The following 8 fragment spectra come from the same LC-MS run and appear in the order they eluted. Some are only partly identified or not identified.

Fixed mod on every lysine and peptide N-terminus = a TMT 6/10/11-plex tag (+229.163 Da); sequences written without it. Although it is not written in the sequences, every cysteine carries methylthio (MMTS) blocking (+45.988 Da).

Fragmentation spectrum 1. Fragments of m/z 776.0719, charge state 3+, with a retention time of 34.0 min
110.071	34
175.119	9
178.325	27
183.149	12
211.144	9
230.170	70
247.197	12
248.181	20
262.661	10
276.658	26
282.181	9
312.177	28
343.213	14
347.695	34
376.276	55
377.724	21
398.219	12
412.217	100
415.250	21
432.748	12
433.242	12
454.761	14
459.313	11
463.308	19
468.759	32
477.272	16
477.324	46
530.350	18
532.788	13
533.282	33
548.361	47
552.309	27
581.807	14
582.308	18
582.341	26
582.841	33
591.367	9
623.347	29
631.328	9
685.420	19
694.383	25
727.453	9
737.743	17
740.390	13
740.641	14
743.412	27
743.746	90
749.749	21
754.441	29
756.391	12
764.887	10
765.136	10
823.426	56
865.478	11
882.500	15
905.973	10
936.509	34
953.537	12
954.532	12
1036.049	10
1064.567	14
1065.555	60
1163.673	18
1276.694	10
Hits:
- GQHAAEIQ[+0.9840]PLAQS[+79.9663]HATK | 0.75
- GQHAAEIQPLAQS[+79.9663]HATK with an M+1 precursor | 0.15
Protein match: Myoglobin (Mb, P04247); Protein positions: 81-97; Neutral mass: 2325.194 Da
Ions assigned for the leading candidate: 412.217 b6^2+; 230.170 cleaved tag; 1065.555 b8; 823.426 b6; 376.276 y1; 548.361 y3; 477.324 y2; 347.695 b5^2+; 936.509 b7; 110.071 Imm-H; 582.841 y9-H3PO4^2+ M+1; 533.282 b8^2+; 468.759 b7^2+; 623.347 b4; 754.441 y5-H3PO4; 312.177 b4^2+; 743.412 precursor-H3PO4^3+; 552.309 b3; 276.658 b3^2+; 582.341 y9-H3PO4^2+; 694.383 b5; 415.250 b2; 377.724 y5-H3PO4^2+; 685.420 y4; 1163.673 y9-H3PO4; 582.308 b9^2+ M+1; 530.350 y3-H2O; 477.272 y7-H3PO4^2+; 882.500 y6-H3PO4; 581.807 b9^2+; 343.213 y4^2+; 954.532 y7-H3PO4 M+1; 398.219 b2-NH3; 183.149 int. PL-CO; 953.537 y7-H3PO4; 459.313 y2-H2O; 631.328 y9^2+; 282.181 int. PLA; 211.144 int. PL

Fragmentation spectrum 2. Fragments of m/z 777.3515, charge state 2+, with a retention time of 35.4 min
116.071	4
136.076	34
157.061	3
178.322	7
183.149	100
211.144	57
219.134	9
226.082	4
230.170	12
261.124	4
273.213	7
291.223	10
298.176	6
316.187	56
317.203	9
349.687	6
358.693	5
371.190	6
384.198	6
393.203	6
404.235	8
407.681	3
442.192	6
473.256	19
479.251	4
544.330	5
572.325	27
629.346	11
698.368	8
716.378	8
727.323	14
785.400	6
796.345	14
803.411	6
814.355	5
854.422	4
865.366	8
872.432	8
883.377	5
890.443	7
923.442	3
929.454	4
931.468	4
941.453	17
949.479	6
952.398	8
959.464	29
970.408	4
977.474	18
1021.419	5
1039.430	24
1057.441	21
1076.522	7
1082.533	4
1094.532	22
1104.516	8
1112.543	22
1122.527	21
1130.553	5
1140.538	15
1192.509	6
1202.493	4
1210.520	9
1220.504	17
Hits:
- SSS[+79.9663]VGSSSSYPIS | 0.95
Calculated mass: 1552.6861 Da; Protein match: Plectin (Plec, Q9QXS1); Protein positions: 4391-4403; Neutral mass: 1552.688 Da
Ions assigned: 316.187 y3; 136.076 Imm-Y; 572.325 b4-H3PO4; 1057.441 b9-H2O; 473.256 b3-H3PO4; 977.474 b9-H3PO4; 1220.504 b10-H2O; 1140.538 b10-H3PO4; 727.323 b5; 796.345 b6-H2O; 230.170 cleaved tag; 629.346 b5-H3PO4; 219.134 y2; 317.203 b1; 716.378 b6-H3PO4; 404.235 b2; 890.443 b8-H3PO4; 298.176 y3-H2O; 803.411 b7-H3PO4; 883.377 b7-H2O; 814.355 b6; 970.408 b8-H2O; 479.251 y4

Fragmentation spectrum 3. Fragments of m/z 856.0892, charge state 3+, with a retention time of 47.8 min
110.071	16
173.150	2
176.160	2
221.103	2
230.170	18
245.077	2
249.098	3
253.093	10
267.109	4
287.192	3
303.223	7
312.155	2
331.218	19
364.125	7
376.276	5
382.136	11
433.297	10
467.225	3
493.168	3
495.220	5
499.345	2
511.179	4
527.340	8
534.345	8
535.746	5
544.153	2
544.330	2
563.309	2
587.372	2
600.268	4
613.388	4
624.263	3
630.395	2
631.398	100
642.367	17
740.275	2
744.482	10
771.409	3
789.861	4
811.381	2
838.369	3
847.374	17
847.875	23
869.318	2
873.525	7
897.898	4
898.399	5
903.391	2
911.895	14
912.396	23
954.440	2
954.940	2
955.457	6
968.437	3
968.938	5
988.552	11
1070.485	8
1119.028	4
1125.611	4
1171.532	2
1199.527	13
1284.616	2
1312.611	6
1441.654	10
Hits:
- TPVDES[-18.0106]DDEIEHDEIPTGK | 0.65
- TPVDESD[-18.0106]DEIEHDEIPTGK | 0.15
- TPVDESDD[-18.0106]EIEHDEIPTGK | 0.05
Protein match: Myopalladin (Mypn, Q5DTJ9); Protein positions: 919-937; Neutral mass: 2565.246 Da
Ions assigned for the leading candidate: 631.398 y4; 847.875 b13^2+ M+1; 912.396 b14^2+ M+1; 331.218 b1; 230.170 cleaved tag; 642.367 b4; 847.374 b13^2+; 110.071 Imm-H; 911.895 b14^2+; 1199.527 b9; 382.136 int. EHD; 988.552 y7; 433.297 y2; 744.482 y5; 253.093 int. HD; 1441.654 b11; 527.340 b3; 534.345 y3; 1070.485 b8; 873.525 y6; 364.125 int. EHD-H2O; 303.223 a1; 955.457 b7; 1312.611 b10; 968.938 b15^2+ M+1; 376.276 y1; 495.220 int. IEHD; 267.109 int. EH; 511.179 int. EHDE; 613.388 y4-H2O; 1125.611 y8; 789.861 b12^2+; 838.369 b13-H2O^2+; 249.098 int. EH-H2O; 771.409 b5; 968.437 b15^2+; 954.940 y15-NH3^2+ M+1; 499.345 a3; 245.077 int. DE; 1171.532 a9; 1284.616 a10; 563.309 y8^2+; 312.155 int. PVD; 954.440 y15-NH3^2+

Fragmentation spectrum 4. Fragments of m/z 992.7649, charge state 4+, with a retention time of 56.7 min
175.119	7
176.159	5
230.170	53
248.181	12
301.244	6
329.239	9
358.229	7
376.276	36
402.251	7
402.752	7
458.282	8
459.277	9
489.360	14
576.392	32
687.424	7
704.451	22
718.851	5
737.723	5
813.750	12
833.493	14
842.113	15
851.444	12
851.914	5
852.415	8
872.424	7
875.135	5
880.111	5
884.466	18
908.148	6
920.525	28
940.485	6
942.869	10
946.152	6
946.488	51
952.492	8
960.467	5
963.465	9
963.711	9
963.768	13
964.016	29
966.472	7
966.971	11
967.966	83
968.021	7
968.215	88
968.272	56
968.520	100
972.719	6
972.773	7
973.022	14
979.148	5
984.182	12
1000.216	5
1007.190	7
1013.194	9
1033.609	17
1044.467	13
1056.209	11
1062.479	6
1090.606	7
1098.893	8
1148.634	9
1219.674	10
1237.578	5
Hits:
- VESEES[+79.9663]GDEEGKKHGGGGIVAN[+0.9840]LSEQSLK | 0.85
Calculated mass: 3967.0235 Da; Protein match: Protein phosphatase 1 regulatory subunit 7 (Ppp1r7, Q3UM45); Protein positions: 22-50; Neutral mass: 3967.030 Da
Ions assigned: 968.520 precursor-H3PO4^4+ M+1; 968.272 precursor-H3PO4^4+; 230.170 cleaved tag; 376.276 y1; 576.392 y3; 920.525 y6; 704.451 y4; 1033.609 y7; 833.493 y5; 489.360 y2; 1044.467 b8-H3PO4; 1219.674 y9; 942.869 y21^3+; 1148.634 y8; 329.239 b1; 458.282 b2; 1098.893 y25^3+; 872.424 b6-H3PO4; 687.424 y4-NH3; 301.244 a1; 979.148 b22^3+; 1000.216 y23^3+

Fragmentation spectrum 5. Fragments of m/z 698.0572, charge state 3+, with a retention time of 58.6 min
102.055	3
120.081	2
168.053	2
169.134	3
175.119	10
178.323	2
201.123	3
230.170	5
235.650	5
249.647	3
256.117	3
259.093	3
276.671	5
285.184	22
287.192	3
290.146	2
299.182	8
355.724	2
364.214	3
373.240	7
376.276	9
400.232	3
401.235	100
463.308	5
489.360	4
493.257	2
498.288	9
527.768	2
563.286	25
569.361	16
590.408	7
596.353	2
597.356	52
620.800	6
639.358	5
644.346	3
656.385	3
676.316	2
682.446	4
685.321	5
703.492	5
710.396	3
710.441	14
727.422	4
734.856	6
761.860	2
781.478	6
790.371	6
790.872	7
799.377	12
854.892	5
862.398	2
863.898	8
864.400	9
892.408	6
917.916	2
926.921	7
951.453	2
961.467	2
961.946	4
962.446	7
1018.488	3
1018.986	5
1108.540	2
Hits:
- VN[+0.9840]AESTENNSLLTIK | 0.70
Neutral mass: 2091.150 Da
Ions assigned: 376.276 y1; 590.408 y3; 703.492 y4; 230.170 cleaved tag; 489.360 y2; 287.192 y3-NH3^2+; 644.346 b4; 102.055 Imm-E; 961.467 b7

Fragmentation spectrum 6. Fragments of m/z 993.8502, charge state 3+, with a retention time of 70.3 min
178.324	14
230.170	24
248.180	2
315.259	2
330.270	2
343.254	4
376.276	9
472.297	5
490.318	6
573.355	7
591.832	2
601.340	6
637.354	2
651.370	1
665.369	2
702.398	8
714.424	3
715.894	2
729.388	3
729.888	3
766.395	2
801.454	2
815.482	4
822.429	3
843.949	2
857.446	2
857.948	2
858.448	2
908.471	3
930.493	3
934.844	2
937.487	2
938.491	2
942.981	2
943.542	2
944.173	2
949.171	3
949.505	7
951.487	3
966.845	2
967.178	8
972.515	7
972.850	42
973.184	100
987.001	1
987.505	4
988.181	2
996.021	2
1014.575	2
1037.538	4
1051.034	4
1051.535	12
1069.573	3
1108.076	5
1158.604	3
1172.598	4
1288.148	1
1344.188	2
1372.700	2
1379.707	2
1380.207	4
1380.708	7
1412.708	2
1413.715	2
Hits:
- LEEISERLEEAGGATSAQIEM[+15.9949]NK | 0.99
Calculated mass: 2978.5272 Da; Neutral mass: 2978.529 Da
Ions assigned: 230.170 cleaved tag; 376.276 y1; 702.398 y4-CH4SO; 972.515 precursor-CH4SO^3+; 573.355 y3-CH4SO; 490.318 y2; 601.340 b3; 472.297 b2; 1051.034 b18^2+; 343.254 b1; 815.482 y5-CH4SO; 714.424 b4; 930.493 b6; 951.487 b16^2+; 729.888 b10^2+ M+1; 729.388 b10^2+; 1069.573 b7-NH3; 315.259 a1; 858.448 b14^2+ M+2; 942.981 b16-NH3^2+; 801.454 b5; 857.948 b14^2+ M+1; 988.181 precursor-NH3^3+; 766.395 y4; 943.542 y6-CH4SO; 1014.575 y7-CH4SO; 637.354 y3; 591.832 b8-NH3^2+; 857.446 b14^2+; 987.001 b17^2+

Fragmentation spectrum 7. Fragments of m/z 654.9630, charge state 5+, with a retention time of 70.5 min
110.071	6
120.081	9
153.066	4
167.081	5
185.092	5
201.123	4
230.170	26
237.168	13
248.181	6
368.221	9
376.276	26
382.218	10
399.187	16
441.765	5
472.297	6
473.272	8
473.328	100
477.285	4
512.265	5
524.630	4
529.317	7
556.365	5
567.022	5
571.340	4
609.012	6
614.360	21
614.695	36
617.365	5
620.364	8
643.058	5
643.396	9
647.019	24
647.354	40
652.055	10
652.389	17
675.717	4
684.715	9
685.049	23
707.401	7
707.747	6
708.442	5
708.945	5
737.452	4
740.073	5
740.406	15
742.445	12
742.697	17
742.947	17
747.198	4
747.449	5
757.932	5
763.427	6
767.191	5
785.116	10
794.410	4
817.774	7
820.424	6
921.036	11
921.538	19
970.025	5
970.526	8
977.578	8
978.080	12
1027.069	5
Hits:
- LEGPHLS[+79.9663]LKGPGVDLPSVDLSM[+15.9949]PK with an M+1 precursor | 0.90
Calculated mass: 3268.7751 Da; Protein match: AHNAK nucleoprotein (Ahnak, E9Q616); Protein positions: 5053-5076; Neutral mass: 3269.779 Da (M+1 peak)
Ions assigned: 473.328 y2; 647.354 b14^3+ M+1; 230.170 cleaved tag; 376.276 y1; 647.019 b14^3+; 685.049 b15^3+ M+1; 921.538 b14-H3PO4^2+ M+1; 399.187 int. PSVD; 237.168 y2^2+; 978.080 b15-H3PO4^2+ M+1; 921.036 b14-H3PO4^2+; 382.218 b5^2+; 643.396 y4-CH4SO; 684.715 b15^3+; 473.272 b7-H3PO4^2+; 977.578 b15-H3PO4^2+; 970.526 b14^2+ M+1; 620.364 y3; 707.401 y4; 529.317 b3; 472.297 b2; 110.071 Imm-H; 763.427 b5; 970.025 b14^2+; 708.945 b9-H3PO4^2+ M+1; 556.365 y3-CH4SO; 708.442 b9-H3PO4^2+

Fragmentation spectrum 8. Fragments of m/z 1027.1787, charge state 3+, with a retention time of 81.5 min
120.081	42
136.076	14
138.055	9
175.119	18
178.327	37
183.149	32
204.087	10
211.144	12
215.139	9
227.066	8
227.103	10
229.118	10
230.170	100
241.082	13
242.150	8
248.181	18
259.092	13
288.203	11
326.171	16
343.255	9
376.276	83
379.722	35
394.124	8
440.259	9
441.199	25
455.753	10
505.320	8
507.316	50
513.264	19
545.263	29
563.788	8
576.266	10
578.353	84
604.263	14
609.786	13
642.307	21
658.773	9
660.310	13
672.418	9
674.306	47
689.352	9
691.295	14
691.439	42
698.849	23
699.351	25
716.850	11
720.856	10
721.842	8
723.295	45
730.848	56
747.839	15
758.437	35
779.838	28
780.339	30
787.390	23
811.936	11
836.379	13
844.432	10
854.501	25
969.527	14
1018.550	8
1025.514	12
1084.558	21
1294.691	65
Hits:
- RSLGDM[+15.9949]S[+79.9663]DEELLLPIDDYLAMK with an M+1 precursor | 0.99
Calculated mass: 3077.5108 Da; Protein match: Titin (Ttn, A2ASS6); Protein positions: 33874-33895; Neutral mass: 3078.514 Da (M+1 peak)
Ions assigned: 230.170 cleaved tag; 578.353 y3; 376.276 y1; 1294.691 y9; 730.848 b11-H3PO4^2+; 507.316 y2; 674.306 b10-H3PO4^2+; 723.295 b10^2+; 691.439 y4; 379.722 b5^2+; 758.437 b5; 183.149 int. LP-CO; 780.339 b11^2+ M+1; 545.263 b8-H3PO4^2+; 779.838 b11^2+; 854.501 y5; 441.199 int. PIDD; 787.390 b12-H3PO4^2+; 1084.558 y7; 326.171 int. PID; 136.076 Imm-Y; 969.527 y6; 604.263 int. PIDDY; 259.092 int. EE; 836.379 b12^2+; 241.082 int. EE-H2O; 609.786 b9-H3PO4^2+; 211.144 int. LP; 229.118 int. ID; 658.773 b9^2+; 394.124 int. DDY

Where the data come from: Origin (species): Mus musculus. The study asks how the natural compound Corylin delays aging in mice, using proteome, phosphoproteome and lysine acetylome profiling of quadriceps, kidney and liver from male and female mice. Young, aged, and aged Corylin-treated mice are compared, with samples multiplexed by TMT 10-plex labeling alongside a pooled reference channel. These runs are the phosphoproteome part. Tissue proteins extracted, trypsin digested, TMT 10-plex labeled and pooled; acetyl-lysine immunoaffinity enrichment, then TiO2 phosphopeptide enrichment of flow-through; 2D nanoLC-MS/MS on Dionex UltiMate 3000 with Orbitrap Fusion Lumos, MS2 quantification. Recorded for this sample: strain: C57BL/6J; material: quadriceps muscle; extract: TiO2 phosphopeptide enrichment (acetyl-lysine flow-through); sex: male; mixed groups: young, aged, aged + Corylin, pooled reference. Digestion was done with trypsin. The instrument in this experiment was Orbitrap Fusion Lumos.